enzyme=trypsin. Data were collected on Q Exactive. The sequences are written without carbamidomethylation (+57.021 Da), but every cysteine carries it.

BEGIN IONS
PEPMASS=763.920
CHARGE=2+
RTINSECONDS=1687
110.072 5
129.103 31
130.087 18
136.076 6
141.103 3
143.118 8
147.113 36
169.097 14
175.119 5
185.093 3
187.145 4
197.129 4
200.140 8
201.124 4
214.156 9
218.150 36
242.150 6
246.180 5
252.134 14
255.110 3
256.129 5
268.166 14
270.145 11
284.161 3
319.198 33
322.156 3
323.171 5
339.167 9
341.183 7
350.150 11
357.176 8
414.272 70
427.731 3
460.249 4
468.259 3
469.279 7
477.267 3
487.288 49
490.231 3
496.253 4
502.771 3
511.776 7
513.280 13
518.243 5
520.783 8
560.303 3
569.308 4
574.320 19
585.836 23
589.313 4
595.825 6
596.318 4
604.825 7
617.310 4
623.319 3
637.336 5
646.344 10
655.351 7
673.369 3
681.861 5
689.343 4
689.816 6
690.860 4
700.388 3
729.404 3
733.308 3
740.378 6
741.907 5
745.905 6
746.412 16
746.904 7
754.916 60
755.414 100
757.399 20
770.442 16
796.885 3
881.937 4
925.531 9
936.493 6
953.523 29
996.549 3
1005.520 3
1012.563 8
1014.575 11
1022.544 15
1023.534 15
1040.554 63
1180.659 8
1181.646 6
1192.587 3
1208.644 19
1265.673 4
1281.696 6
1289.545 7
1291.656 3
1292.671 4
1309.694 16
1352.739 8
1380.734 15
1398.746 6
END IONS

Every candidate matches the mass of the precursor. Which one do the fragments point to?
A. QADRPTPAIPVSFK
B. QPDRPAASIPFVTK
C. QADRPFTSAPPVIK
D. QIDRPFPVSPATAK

Final answer: D, QIDRPFPVSPATAK.

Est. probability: 99%
Identified fragments: 129.103 -> y(1)-H2O; 130.087 -> y(1)-NH3; 141.103 -> internal PA-CO; 147.113 -> y(1); 169.097 -> internal PA; 185.093 -> internal SP; 197.129 -> internal PV; 200.140 -> y(2)-H2O; 201.124 -> y(2)-NH3; 214.156 -> a(2); 218.150 -> y(2); 242.150 -> b(2); 252.134 -> internal PAT-H2O; 256.129 -> internal SPA; 270.145 -> internal PAT; 284.161 -> internal PVS; 319.198 -> y(3); 339.167 -> b(3)-H2O; 341.183 -> internal PATA; 357.176 -> b(3); 427.731 -> b(7)^2; 468.259 -> b(8)-H2O^2; 469.279 -> y(5)-H2O; 477.267 -> b(8)^2; 487.288 -> y(5); 496.253 -> b(4)-NH3; 511.776 -> b(9)-H2O^2; 513.280 -> b(4); 520.783 -> b(9)^2; 560.303 -> b(10)-H2O^2; 569.308 -> b(10)^2; 574.320 -> y(6); 585.836 -> y(11)^2; 595.825 -> b(11)-H2O^2; 596.318 -> b(11)-NH3^2; 604.825 -> b(11)^2; 646.344 -> b(12)-H2O^2; 655.351 -> b(12)^2; 681.861 -> b(13)-H2O^2; 729.404 -> a(6); 740.378 -> b(6)-NH3; 754.916 -> p-H2O^2; 755.414 -> p-NH3^2; 757.399 -> b(6); 770.442 -> y(8); 925.531 -> a(8); 936.493 -> b(8)-NH3; 953.523 -> b(8); 996.549 -> y(10)-H2O; 1012.563 -> a(9); 1022.544 -> b(9)-H2O; 1023.534 -> b(9)-NH3; 1040.554 -> b(9); 1180.659 -> a(11); 1181.646 -> a(11) iso1; 1208.644 -> b(11); 1281.696 -> a(12); 1292.671 -> b(12)-NH3; 1309.694 -> b(12); 1352.739 -> a(13); 1380.734 -> b(13)